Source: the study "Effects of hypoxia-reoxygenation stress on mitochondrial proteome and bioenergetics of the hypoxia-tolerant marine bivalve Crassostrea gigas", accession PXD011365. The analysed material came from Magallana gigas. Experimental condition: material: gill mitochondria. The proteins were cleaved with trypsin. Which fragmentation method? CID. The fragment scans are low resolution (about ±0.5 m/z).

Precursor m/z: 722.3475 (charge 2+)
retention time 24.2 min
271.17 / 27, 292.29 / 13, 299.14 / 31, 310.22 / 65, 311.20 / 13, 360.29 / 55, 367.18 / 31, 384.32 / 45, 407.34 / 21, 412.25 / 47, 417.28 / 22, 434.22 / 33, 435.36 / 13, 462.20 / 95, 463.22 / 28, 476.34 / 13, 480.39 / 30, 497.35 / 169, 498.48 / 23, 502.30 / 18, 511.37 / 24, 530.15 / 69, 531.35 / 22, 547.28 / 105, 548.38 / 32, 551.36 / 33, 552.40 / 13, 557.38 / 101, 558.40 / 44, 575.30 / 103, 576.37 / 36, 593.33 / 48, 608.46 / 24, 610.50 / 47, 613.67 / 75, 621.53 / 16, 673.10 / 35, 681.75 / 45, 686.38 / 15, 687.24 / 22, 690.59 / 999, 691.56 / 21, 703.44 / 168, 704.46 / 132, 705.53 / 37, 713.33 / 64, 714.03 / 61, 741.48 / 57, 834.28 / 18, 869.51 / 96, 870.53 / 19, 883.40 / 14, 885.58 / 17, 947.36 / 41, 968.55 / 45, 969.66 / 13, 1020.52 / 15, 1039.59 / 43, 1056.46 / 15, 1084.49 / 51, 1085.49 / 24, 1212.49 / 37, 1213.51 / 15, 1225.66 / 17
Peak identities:
y3 +QGR: 360.29
y4 +H: 497.35
y5 +I: 610.50
y6 +M: 741.48
y7 +Q: 869.51
y8 +V: 968.55
y9 +A: 1039.59
b6: 575.30
b7 +Q: 703.44
b9 +MI: 947.36
b10 +H: 1084.49
b11 +Q: 1212.49
y4-NH3: 480.39
y5-NH3: 593.33
b6-H2O: 557.38
b7-NH3: 686.38
a6: 547.28
y4 M+1: 498.48
b6-H2O M+1: 558.40
b6 M+1: 576.37
y7 M+1: 870.53
y8 M+1: 969.66
b10 M+1: 1085.49
b11 M+1: 1213.51
Proposed peptide: AM(ox)GEAVQMIHQGR
Match probability: 0.99
Formula: C58H98N20O19S2
Calculated monoisotopic mass: 1442.6759 Da
Mass error: +3.2 ppm
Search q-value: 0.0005
Observed mass: 1442.680 Da